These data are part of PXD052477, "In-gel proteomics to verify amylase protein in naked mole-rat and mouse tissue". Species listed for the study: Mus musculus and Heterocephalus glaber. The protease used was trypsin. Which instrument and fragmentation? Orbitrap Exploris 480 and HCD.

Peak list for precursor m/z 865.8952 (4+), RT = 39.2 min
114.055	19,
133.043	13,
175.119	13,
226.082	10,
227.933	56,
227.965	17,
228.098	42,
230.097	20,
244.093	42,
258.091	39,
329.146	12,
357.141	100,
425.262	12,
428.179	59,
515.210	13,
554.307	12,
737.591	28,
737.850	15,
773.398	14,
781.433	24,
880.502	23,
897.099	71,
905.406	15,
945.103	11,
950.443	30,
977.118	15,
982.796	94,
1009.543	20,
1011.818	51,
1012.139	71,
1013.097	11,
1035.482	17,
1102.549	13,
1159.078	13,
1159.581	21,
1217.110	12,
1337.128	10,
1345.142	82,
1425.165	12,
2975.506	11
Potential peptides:
1. [+42.0106]-ANEASPC[+57.0215]PC[+57.0215]DIGHRLEYGGMGHEVQVEHIR	99%
Modifications: acetylation on the N-terminus, carbamidomethylation on C7 and carbamidomethylation on C9 | Calculated monoisotopic mass: 3459.5507 Da | Bond coverage: 15 of 29 | Protein match: Carboxymethylenebutenolidase homolog (Cmbl, G5B709) | Residues: 2-31 | Taxon: Heterocephalus glaber | Measured neutral mass: 3459.552 Da
Ions assigned: 114.055 (b(1)), 133.043 (imm C(cam)), 175.119 (y(1)), 226.082 (NE-H2O internal), 228.098 (b(2)), 230.097 (PC[+57.0215]-CO internal), 244.093 (NE internal), 258.091 (PC[+57.0215] internal), 329.146 (a(3)), 357.141 (b(3)), 425.262 (y(3)), 428.179 (b(4)), 515.210 (b(5)), 554.307 (y(4)), 781.433 (y(6)), 880.502 (y(7)), 897.099 (y(23)^3), 950.443 (y(24)^3), 982.796 (y(25)^3), 1009.543 (y(8)), 1035.482 (y(27)^3), 1102.549 (y(19)^2), 1159.078 (y(20)^2), 1159.581 (y(20)^2+i), 1345.142 (y(23)^2), 1425.165 (y(24)^2)